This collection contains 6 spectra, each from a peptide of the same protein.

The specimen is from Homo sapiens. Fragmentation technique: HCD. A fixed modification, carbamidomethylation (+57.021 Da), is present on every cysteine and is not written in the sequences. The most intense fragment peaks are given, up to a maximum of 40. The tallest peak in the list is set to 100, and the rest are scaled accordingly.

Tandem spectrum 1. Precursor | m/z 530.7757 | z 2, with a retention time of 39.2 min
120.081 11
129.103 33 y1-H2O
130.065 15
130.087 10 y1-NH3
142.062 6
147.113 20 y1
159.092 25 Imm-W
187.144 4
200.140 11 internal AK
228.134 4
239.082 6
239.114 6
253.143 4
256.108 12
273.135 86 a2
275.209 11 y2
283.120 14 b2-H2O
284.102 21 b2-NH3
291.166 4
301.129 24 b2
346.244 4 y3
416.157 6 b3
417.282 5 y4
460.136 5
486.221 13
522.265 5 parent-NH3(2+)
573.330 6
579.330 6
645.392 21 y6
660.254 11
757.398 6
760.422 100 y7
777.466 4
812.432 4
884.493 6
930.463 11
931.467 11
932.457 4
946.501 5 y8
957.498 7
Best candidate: NWDDLAAKK [very strong]

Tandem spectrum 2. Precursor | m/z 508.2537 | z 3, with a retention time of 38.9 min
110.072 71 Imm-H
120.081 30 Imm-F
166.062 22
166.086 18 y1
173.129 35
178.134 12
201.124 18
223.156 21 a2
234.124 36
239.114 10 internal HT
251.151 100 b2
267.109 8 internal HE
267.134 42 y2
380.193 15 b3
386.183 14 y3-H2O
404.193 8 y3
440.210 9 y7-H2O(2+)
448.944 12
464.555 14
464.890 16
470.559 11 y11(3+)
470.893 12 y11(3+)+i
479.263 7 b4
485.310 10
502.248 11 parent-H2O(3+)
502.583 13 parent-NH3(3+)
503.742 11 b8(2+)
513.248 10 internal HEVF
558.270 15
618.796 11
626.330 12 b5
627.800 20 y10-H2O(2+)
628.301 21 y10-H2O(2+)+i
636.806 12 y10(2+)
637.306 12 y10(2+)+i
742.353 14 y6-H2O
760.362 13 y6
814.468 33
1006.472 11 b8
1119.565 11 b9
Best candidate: LHEVFHDQLHTF [very strong]

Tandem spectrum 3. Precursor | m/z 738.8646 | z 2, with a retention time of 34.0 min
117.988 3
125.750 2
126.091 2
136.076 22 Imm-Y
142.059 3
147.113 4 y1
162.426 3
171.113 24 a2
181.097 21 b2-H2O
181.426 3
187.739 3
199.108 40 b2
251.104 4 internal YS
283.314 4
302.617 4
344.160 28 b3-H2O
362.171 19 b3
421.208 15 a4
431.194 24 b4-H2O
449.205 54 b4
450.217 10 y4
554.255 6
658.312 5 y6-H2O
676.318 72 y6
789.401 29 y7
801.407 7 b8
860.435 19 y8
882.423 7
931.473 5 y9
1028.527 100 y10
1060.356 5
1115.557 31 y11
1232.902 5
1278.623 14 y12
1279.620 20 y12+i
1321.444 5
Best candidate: PTYSPAALPQ[Deamidated]SSEK [very strong]

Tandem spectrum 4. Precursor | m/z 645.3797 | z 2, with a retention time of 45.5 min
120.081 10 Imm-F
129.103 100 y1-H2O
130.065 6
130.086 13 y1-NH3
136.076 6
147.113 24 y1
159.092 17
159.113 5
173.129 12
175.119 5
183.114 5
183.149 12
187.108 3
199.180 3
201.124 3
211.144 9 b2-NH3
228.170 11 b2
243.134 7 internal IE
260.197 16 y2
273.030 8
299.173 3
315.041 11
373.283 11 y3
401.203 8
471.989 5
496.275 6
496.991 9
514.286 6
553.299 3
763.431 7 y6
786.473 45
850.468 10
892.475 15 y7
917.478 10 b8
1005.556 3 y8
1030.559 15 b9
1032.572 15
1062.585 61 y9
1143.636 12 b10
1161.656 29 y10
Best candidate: KVGIENFELLK [very strong]

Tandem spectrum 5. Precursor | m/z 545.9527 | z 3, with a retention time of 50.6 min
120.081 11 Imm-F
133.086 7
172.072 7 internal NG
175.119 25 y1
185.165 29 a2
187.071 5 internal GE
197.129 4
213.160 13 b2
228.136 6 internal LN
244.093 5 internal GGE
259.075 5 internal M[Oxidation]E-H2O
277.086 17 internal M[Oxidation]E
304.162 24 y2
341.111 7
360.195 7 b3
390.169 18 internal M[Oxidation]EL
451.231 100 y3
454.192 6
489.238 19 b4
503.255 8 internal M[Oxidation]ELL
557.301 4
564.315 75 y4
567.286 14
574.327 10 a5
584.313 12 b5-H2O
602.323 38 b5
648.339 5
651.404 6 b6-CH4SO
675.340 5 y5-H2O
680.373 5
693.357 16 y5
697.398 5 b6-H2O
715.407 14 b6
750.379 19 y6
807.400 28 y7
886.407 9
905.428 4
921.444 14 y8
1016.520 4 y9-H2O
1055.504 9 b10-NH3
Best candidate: LVM[Oxidation]ELLNGGELFER [very strong]

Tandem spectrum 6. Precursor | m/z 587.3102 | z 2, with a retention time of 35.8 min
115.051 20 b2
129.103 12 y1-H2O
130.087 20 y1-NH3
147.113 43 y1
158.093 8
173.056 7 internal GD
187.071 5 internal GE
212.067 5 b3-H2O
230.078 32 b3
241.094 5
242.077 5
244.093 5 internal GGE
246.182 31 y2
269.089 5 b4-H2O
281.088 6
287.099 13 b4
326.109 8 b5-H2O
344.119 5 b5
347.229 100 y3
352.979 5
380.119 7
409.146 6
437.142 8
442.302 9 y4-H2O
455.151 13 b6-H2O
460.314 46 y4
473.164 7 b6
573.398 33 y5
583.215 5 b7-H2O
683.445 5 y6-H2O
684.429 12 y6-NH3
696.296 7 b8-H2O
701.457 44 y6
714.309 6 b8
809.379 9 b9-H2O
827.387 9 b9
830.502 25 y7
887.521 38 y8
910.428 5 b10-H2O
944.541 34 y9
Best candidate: GGDGGEQLLTVK [very strong]

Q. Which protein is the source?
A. Ribosomal protein S6 kinase alpha-5 (RPS6KA5, O75582).

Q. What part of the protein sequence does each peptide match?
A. GGDGGEQLLTVK (18-29), KVGIENFELLK (43-53), NWDDLAAKK (322-330), PTYSPAALPQSSEK (357-370), LHEVFHDQLHTF (484-495), LVMELLNGGELFER (496-509).

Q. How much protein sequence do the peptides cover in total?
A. Coverage = 72/802 residues = 9%.